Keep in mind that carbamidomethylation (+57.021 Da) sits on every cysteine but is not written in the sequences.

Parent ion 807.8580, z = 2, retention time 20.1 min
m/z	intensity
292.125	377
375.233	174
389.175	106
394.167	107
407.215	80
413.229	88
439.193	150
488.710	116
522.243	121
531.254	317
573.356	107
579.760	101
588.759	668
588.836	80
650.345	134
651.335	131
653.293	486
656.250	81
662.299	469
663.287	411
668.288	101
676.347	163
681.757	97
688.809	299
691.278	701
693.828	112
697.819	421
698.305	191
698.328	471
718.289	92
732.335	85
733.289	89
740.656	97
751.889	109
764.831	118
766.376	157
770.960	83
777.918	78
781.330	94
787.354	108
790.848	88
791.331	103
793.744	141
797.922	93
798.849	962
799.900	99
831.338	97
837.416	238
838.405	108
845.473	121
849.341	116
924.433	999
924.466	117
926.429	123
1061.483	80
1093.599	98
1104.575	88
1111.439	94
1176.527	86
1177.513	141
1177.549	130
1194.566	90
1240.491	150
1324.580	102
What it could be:
- GYAFN(+0.98)HSADFETVR 99%
PTMs: deamidation on N5 | Molecular formula: C72H99N19O24 | Precursor mass error: -5.9 ppm | From protein: Actin-related protein 2 (ACTR2, P61160) | Position in protein: 201-214 | Species: Homo sapiens | Precursor neutral mass: 1613.701 Da
Fragment matches: y_8 at 924.433, parent-H2O^2 at 798.849, b_6 at 691.278, y_10^2 at 588.759, y_11-H2O^2 at 653.293, y_11^2 at 662.299, y_12^2 at 697.819, a_6 at 663.287, b_3 at 292.125, y_9^2 at 531.254, y_12-H2O^2 at 688.809, y_7 at 837.416, y_3 at 375.233, y_6 at 766.376, b_4 at 439.193, b_11 at 1240.491, y_5 at 651.335, y_9-H2O^2 at 522.243, b_8 at 849.341, y_10-H2O^2 at 579.760, b_8-H2O at 831.338, b_10 at 1111.439, y_10 at 1176.527, y_9 at 1061.483

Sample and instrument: In terms of species, the sample is from Homo sapiens. Sample details: strain: NCI-H295R; treatment: control IgG pull-down; extract: immunoprecipitation. The proteins had been digested by trypsin. Tandem mass spectra were obtained on Bruker Daltonics timsTOF series.